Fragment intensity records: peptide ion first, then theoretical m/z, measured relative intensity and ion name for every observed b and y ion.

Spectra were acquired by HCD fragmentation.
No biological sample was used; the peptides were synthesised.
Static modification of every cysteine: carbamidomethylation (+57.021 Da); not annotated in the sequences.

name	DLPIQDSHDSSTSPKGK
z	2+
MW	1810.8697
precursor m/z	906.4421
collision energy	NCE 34
#M/Z|abundance|Annotation
1583.766|0.05|y15
1373.629|0.08|y13
1245.571|0.10|y12
1130.544|0.10|y11
1043.512|0.07|y10
906.453|1.00|y9
906.432|1.00|b8
792.387|0.43|y15²⁺
791.426|0.12|y8
687.318|0.07|y13²⁺
516.314|0.06|y5
429.282|0.21|y4
326.171|0.09|b3
229.118|0.07|b2
204.134|0.08|y2
147.113|0.04|y1

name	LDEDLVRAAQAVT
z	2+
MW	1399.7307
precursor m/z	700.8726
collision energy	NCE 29
#M/Z|abundance|Annotation
1287.654|0.04|y12
1281.680|0.08|b12
1182.611|0.92|b11
1172.627|0.07|y11
1111.574|0.35|b10
1043.584|0.07|y10
983.516|0.38|b9
928.557|0.06|y9
912.479|0.12|b8
841.441|0.15|b7
815.473|0.16|y8
716.405|0.21|y7
685.340|0.06|b6
641.344|0.03|b12²⁺
591.809|0.78|b11²⁺
586.272|0.13|b5
560.304|0.01|y6
556.291|1.00|b10²⁺
492.261|0.24|b9²⁺
489.267|0.01|y5
473.188|0.29|b4
456.743|0.13|b8²⁺
421.224|0.04|b7²⁺
418.230|0.06|y4
358.161|0.17|b3
290.171|0.05|y3
229.118|0.50|b2
219.134|0.38|y2
120.066|0.21|y1

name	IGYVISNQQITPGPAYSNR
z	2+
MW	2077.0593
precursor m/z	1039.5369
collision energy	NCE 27
#M/Z|abundance|Annotation
1645.829|0.09|y15
1532.745|0.24|y14
1445.713|0.12|y13
1331.670|0.08|y12
1217.652|0.07|b11
1203.612|0.14|y11
1116.605|0.10|b10
1075.553|0.18|y10
1003.521|0.07|b9
962.469|0.56|y9
875.462|0.04|b8
861.421|1.00|y8
823.418|0.02|y15²⁺
764.369|0.07|y7
747.404|0.03|b7
707.347|0.06|y6
546.329|0.07|b5
539.257|0.07|y4
433.245|0.21|b4
376.194|0.11|y3
334.176|0.16|b3
289.162|0.03|y2
175.119|0.06|y1
171.113|0.01|b2

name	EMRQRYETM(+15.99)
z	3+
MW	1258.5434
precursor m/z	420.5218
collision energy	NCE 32
#M/Z|abundance|Annotation
547.756|0.22|b8²⁺
545.250|0.03|b4
500.237|0.03|y7²⁺
497.232|1.00|b7²⁺
432.711|0.29|b6²⁺
417.191|0.05|b3
351.179|0.37|b5²⁺
267.101|0.07|y2
261.090|0.02|b2
166.053|0.48|y1

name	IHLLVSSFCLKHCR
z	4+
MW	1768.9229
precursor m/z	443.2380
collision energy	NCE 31
#M/Z|abundance|Annotation
873.418|0.10|y6
713.388|0.20|y5
600.303|0.28|y4
597.779|0.79|y9²⁺
576.387|0.10|b5
554.263|0.49|y8²⁺
510.747|0.43|y7²⁺
507.267|0.06|y12³⁺
477.318|0.58|b4
472.209|0.42|y3
437.213|0.42|y6²⁺
364.234|1.00|b3
357.197|0.05|y5²⁺
335.150|0.15|y2
251.150|0.74|b2
175.119|0.68|y1

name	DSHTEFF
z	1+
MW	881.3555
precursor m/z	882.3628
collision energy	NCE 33
#M/Z|abundance|Annotation
767.336|0.03|y6
717.284|0.22|b6
680.304|0.15|y5
570.215|0.66|b5
441.173|0.87|b4
340.125|1.00|b3
313.155|0.17|y2
203.066|0.01|b2
166.086|0.05|y1

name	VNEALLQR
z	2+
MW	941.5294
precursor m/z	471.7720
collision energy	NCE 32
#M/Z|abundance|Annotation
843.468|0.58|y7
729.425|1.00|y6
600.383|0.87|y5
529.346|0.85|y4
527.282|0.01|b5
422.238|0.01|y7²⁺
416.262|0.64|y3
414.198|0.04|b4
343.161|0.16|b3
303.178|0.23|y2
265.176|0.02|y4²⁺
214.119|0.51|b2
175.119|0.24|y1

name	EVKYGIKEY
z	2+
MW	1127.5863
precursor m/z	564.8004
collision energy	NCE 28
#M/Z|abundance|Annotation
999.551|0.02|y8
947.520|0.15|b8
900.483|0.70|y7
818.477|0.29|b7
772.388|1.00|y6
690.382|0.24|b6
609.324|0.59|y5
577.298|0.07|b5
552.303|0.07|y4
520.277|0.20|b4
500.279|0.42|y8²⁺
474.263|0.55|b8²⁺
450.745|0.91|y7²⁺
439.219|0.54|y3
409.742|0.04|b7²⁺
357.213|0.09|b3
311.124|0.17|y2
229.118|0.16|b2
182.081|0.52|y1

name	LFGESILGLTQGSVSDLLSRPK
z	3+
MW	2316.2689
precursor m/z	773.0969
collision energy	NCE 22
#M/Z|abundance|Annotation
1102.600|0.10|y21²⁺
1037.563|0.02|b20²⁺
1029.066|1.00|y20²⁺
1000.555|0.09|y19²⁺
936.033|0.42|y18²⁺
915.526|0.02|y8
892.517|0.16|y17²⁺
835.975|0.54|y16²⁺
817.445|0.02|b8
779.433|0.65|y15²⁺
760.424|0.09|b7
750.923|0.06|y14²⁺
694.381|0.08|y13²⁺
647.340|0.10|b6
643.857|0.03|y12²⁺
534.256|0.03|b5
447.224|0.07|b4
318.181|0.04|b3
261.160|0.21|b2

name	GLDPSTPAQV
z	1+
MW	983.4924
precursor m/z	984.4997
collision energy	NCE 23
#M/Z|abundance|Annotation
867.421|0.21|b9
814.394|0.12|y8
739.362|0.10|b8
699.367|0.36|y7
668.325|0.02|b7
602.314|0.01|y6
571.272|0.17|b6
515.282|0.08|y5
470.225|0.01|b5
414.235|1.00|y4
317.182|0.01|y3
286.140|0.01|b3

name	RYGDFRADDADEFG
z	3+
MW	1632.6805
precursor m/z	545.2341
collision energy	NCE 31
#M/Z|abundance|Annotation
779.831|0.02|b13²⁺
706.297|1.00|b12²⁺
641.776|0.51|b11²⁺
584.263|0.07|b10²⁺
548.744|0.11|b9²⁺
492.220|0.09|b4
491.230|0.04|b8²⁺
398.198|0.01|b6²⁺
223.108|0.14|y2